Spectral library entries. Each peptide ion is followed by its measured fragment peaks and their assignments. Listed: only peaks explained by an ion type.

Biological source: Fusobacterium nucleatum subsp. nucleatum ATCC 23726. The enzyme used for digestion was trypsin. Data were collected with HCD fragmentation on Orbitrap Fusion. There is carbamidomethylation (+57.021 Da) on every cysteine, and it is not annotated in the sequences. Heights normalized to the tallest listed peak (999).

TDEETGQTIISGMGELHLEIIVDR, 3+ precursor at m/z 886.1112
1681.897: 422 = y15, 1568.813: 884 = y14
1481.782: 462 = y13, 1424.761: 189 = y12
1293.718: 699 = y11, 1107.655: 480 = y9
994.571: 999 = y8, 948.518: 203 = y17^2
857.512: 803 = y7, 841.454: 486 = y15^2
784.911: 712 = y14^2, 744.428: 605 = y6
741.396: 284 = y13^2, 647.366: 200 = y11^2
615.384: 411 = y5, 502.300: 368 = y4
497.790: 245 = y8^2, 475.169: 244 = b4
389.216: 237 = y3, 346.125: 519 = b3
328.115: 197 = b3-H2O, 287.136: 369 = int. TGQ
269.125: 214 = int. TGQ-H2O, 259.093: 295 = int. EE
245.077: 347 = int. DE, 241.082: 188 = int. EE-H2O
227.176: 276 = int. II, 217.082: 948 = b2
215.139: 353 = int. TI, 199.181: 290 = int. II-CO
189.087: 267 = a2, 187.144: 305 = int. TI-CO
175.119: 616 = y1
Match probability: 99%

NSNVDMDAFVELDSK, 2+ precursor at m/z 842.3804
1269.570: 348 = y11, 1154.542: 224 = y10
1023.502: 203 = y9, 908.474: 245 = y8
837.437: 217 = y7, 690.369: 308 = y6
591.300: 527 = y5, 573.288: 133 = y5-H2O
462.257: 346 = y4, 433.140: 146 = int. DMDA
362.102: 131 = int. DMD, 349.173: 271 = y3
334.141: 152 = int. DAF, 316.126: 473 = b3
299.099: 194 = b3-NH3, 234.145: 438 = y2
229.119: 151 = int. VE, 214.119: 164 = int. NV
202.083: 999 = b2, 186.124: 228 = int. NV-CO
185.056: 138 = b2-NH3, 184.072: 123 = b2-H2O
174.088: 189 = a2, 147.113: 289 = y1
Match probability: 99%

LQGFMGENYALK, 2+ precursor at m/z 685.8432
1129.535: 525 = y10, 925.446: 395 = y8
794.406: 588 = y7, 494.298: 325 = y4
331.235: 265 = y3, 299.172: 435 = b3
242.150: 644 = b2, 225.124: 999 = b2-NH3
147.113: 511 = y1, 136.076: 611 = imm(Y)
129.102: 388 = y1-H2O, 120.081: 343 = imm(F)
Match probability: 99%

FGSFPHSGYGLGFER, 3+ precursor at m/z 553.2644
1219.588: 226 = y11, 1122.534: 267 = y10
985.476: 999 = y9, 967.465: 150 = y9-H2O
898.444: 412 = y8, 841.422: 108 = y7
755.859: 55 = y14^2, 678.359: 236 = y6
621.337: 67 = y5, 610.298: 238 = y11^2
601.293: 128 = y11-H2O^2, 566.764: 158 = b11-H2O^2
561.771: 302 = y10^2, 508.253: 313 = y4
304.162: 57 = y2, 292.130: 67 = b3
274.119: 123 = b3-H2O, 235.120: 539 = int. PH
225.099: 62 = int. HS, 207.125: 166 = int. PH-CO
205.098: 228 = b2, 177.103: 209 = a2
175.119: 174 = y1
Match probability: 99%